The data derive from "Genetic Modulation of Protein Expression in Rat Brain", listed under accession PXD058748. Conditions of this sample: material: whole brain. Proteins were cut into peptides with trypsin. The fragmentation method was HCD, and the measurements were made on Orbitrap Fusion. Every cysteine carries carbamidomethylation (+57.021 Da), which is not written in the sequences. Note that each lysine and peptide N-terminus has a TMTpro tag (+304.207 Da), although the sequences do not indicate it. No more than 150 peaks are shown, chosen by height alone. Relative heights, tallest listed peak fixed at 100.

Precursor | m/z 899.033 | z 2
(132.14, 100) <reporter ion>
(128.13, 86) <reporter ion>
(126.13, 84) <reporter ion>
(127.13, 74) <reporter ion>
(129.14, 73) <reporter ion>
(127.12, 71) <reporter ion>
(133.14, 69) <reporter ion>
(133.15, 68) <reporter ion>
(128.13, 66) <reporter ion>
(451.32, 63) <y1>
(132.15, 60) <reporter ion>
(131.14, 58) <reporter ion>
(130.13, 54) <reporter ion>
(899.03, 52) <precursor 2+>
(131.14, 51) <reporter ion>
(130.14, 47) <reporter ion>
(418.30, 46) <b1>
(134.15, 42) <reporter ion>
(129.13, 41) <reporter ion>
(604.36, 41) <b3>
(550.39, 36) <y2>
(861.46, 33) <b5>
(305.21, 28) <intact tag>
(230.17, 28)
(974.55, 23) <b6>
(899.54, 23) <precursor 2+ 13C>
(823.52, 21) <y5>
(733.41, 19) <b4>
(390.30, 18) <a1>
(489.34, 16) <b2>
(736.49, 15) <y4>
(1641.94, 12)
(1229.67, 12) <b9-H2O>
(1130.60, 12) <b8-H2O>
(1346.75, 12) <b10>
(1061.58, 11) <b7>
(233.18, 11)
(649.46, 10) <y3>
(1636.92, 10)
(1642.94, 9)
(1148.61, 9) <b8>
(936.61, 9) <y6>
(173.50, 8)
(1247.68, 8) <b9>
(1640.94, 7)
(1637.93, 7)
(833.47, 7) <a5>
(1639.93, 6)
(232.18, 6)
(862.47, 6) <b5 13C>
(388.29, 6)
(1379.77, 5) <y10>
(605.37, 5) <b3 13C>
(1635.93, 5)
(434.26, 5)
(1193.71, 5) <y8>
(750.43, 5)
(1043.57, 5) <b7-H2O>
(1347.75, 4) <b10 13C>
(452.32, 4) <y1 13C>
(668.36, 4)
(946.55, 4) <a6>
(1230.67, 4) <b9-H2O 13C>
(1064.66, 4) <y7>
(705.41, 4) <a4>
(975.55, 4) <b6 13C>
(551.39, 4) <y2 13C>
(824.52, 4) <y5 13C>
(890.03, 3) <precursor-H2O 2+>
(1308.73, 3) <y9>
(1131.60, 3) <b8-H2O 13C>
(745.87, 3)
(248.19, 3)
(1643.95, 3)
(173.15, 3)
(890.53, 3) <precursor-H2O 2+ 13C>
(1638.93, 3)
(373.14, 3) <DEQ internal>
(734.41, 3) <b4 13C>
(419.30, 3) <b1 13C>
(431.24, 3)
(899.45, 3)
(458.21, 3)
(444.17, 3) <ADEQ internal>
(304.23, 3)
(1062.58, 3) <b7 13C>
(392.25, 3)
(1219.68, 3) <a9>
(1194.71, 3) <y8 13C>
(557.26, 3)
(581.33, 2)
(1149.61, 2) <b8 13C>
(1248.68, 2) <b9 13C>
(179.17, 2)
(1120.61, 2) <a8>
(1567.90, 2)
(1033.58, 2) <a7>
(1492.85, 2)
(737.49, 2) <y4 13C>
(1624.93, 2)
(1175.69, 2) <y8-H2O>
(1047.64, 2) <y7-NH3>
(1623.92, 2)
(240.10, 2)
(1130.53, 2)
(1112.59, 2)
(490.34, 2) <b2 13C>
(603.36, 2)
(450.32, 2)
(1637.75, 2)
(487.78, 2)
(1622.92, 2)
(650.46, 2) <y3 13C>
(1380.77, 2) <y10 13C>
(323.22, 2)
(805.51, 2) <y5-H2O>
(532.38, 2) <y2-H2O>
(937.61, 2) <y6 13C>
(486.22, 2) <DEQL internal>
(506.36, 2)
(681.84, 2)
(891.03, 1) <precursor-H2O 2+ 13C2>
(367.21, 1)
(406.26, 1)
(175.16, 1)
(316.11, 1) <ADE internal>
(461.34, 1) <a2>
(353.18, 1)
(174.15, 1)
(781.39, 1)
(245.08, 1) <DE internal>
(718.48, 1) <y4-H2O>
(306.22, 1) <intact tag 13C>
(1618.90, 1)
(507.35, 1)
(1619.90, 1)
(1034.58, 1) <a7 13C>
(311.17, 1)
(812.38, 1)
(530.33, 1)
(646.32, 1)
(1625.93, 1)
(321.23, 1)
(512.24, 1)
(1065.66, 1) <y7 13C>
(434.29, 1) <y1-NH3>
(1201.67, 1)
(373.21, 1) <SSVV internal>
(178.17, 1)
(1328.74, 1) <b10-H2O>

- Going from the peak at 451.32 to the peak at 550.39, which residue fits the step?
  The step is 99.07; valine (V) has residue mass 99.07 and matches it.

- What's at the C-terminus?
  Lysine, written K.

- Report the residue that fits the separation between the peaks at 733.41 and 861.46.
  Observed difference: 128.05. Matching residue: glutamine (Q). Residue mass: 128.06.

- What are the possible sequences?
  LADEQLSSVVK - very strong

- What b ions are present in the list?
  b1, b2, b3, b4, b5, b6, b7, b8, b9 and b10.